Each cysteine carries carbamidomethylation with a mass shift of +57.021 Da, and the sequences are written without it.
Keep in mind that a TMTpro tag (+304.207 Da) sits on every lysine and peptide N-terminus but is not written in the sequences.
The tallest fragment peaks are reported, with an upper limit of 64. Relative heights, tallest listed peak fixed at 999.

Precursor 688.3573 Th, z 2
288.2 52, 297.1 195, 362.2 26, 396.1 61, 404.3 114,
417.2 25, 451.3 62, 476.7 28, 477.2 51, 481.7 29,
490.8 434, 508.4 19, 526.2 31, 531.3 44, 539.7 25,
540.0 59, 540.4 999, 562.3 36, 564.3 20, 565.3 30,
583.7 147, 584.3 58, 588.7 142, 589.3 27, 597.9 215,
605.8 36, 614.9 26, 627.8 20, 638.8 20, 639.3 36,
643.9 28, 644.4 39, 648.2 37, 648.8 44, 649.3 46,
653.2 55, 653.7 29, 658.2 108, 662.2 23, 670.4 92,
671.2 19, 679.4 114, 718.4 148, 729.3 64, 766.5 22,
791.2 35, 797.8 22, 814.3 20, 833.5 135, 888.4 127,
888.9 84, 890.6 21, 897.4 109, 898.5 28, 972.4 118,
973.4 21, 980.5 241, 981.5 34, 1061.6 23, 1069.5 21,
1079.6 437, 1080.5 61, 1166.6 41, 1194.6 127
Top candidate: VGTGVDFVDY [secure, 99%]
Mods: only the fixed ones
Molecular formula: C57[13C]7H95N11[15N]2O20
Theoretical neutral mass: 1374.6992 Da
Share of listed intensity explained: 39%
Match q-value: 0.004
Termini: one end was not made by the enzyme
Peak labels:
297.1,y(2)
396.1,y(3)
658.2,y(5)
814.3,y(7)
972.4,y(9)
404.3,b(1)
562.3,b(3)
718.4,b(5)
833.5,b(6)
980.5,b(7)
1079.6,b(8)
1194.6,b(9)
526.2,y(4)-NH3
897.4,y(8)-H2O
1061.6,b(8)-H2O
1166.6,a(9)
679.4,prec-H2O++
898.5,y(8)-H2O iso1
973.4,y(9) iso1
981.5,b(7) iso1
1080.5,b(8) iso1

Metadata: Organism(s): Streptomyces formicae. Conditions of this sample: material: whole-cell biomass; medium: SFM agar; time: 5 days growth. Peptides were produced with trypsin as the protease. Tandem mass spectra were obtained on Orbitrap Eclipse by means of CID fragmentation. The fragment scans are low resolution (about ±0.5 m/z).